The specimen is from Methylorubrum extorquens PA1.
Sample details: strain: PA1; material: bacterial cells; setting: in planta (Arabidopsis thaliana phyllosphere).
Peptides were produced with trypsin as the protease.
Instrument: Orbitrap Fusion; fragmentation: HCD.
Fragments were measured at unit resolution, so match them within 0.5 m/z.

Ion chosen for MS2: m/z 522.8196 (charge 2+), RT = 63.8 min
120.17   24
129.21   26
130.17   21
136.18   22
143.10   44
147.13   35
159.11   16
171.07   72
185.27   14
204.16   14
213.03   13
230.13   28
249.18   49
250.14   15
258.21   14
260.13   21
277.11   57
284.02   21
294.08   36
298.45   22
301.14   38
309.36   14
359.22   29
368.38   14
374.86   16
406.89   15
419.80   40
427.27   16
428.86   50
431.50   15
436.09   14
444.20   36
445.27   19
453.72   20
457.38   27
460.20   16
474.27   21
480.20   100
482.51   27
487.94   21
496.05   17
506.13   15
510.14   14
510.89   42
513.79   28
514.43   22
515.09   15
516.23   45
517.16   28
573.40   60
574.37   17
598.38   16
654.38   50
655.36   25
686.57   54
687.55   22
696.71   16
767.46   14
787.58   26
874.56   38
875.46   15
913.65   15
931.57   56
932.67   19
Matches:
  LGSTLVDVLK, 99%
Modified residues: none; Bond coverage: 8 of 9; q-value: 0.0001; Measured neutral mass: 1043.625 Da
Fragment matches: 171.07 -> b2 | 573.40 -> y5 | 931.57 -> y9 | 686.57 -> y6 | 143.10 -> a2 | 874.56 -> y8 | 147.13 -> y1 | 359.22 -> b4 or y3 | 513.79 -> precursor-18^2 | 230.13 -> a3 | 129.21 -> y1-18 | 787.58 -> y7 | 687.55 -> y6 13C | 474.27 -> y4 | 260.13 -> y2 | 932.67 -> y9 13C | 574.37 -> y5 13C | 875.46 -> y8 13C | 258.21 -> b3 | 767.46 -> b8-18